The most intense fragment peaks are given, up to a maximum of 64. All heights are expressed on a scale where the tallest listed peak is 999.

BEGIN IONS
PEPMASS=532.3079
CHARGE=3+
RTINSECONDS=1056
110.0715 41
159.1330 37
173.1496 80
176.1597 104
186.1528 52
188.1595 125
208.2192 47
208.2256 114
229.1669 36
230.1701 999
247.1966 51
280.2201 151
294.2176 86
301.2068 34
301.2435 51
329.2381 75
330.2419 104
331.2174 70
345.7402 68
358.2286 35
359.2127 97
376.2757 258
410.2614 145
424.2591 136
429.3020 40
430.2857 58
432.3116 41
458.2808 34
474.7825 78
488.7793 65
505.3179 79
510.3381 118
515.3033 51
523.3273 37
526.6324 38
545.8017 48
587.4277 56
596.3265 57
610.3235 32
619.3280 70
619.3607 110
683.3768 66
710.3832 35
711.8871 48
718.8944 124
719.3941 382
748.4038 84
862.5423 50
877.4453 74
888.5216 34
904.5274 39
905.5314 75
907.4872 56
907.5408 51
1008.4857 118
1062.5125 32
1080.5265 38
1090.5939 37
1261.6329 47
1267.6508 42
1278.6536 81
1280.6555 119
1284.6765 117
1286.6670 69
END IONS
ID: (+229.16)-K(+229.16)MEENEK(+229.16) (secure)
Mods: a TMT 6/10/11-plex tag on the N-terminus, a TMT 6/10/11-plex tag on K1 and a TMT 6/10/11-plex tag on K7 | Formula: C60[13C]12H122N13[15N]3O21S | Calculated monoisotopic mass: 1593.9005 Da | Precursor mass error: +0.9 ppm | Backbone bonds with an ion: 6 of 6 | Protein match: Kinesin-1 heavy chain (KIF5B, P33176) | Precursor neutral mass: 1593.902 Da | Residues whose order the peaks leave open: none
Peak identities: {"376.28": "y1", "505.32": "y2", "619.36": "y3", "748.40": "y4", "877.45": "y5", "1008.49": "y6", "587.43": "b1", "294.22": "b1 2+", "424.26": "b3 2+", "488.78": "b4 2+", "1090.59": "b5", "545.80": "b5 2+", "610.32": "b6 2+", "526.63": "precursor-NH3 3+", "230.17": "whole tag"}

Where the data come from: The biological material was derived from Homo sapiens. Recorded for this sample: run type: fraction series; material: cells; fraction: 3. Cleaved with trypsin. Mass spectrometer: Q Exactive HF. Fragmentation method: HCD.